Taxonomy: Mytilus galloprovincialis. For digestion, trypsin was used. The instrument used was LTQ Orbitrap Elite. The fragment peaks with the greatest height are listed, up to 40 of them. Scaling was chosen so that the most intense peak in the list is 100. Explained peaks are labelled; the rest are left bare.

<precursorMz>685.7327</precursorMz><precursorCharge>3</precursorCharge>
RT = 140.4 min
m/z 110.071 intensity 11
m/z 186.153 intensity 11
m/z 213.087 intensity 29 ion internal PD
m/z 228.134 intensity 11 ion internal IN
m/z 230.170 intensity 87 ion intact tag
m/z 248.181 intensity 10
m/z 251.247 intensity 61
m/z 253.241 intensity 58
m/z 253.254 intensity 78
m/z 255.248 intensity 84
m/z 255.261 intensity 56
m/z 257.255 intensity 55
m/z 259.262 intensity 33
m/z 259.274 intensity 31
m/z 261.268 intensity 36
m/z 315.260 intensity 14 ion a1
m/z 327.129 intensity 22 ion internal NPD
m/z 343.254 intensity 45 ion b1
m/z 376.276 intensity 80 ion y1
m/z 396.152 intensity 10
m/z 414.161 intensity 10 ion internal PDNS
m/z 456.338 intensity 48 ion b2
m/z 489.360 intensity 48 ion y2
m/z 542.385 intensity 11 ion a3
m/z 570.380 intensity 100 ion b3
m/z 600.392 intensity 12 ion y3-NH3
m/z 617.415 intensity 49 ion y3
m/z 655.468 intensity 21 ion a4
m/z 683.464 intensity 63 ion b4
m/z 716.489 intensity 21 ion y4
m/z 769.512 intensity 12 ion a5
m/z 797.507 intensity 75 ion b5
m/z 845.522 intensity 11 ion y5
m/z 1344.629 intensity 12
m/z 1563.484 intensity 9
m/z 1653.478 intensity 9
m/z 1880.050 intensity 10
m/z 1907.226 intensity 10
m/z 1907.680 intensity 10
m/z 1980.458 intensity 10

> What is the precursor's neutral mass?
2054.176 Da, obtained as 3 × (m/z − 1.00728).

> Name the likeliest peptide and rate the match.
(+229.16)-LINLNPDNSEVQIK(+229.16)
Confidence: secure

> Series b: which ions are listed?
b1, b2, b3, b4 and b5.

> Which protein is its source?
DDRGK domain-containing protein 1 (MGAL_10B011146, A0A8B6H208), residues 281 to 294.

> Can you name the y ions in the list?
y1, y2, y3, y4 and y5.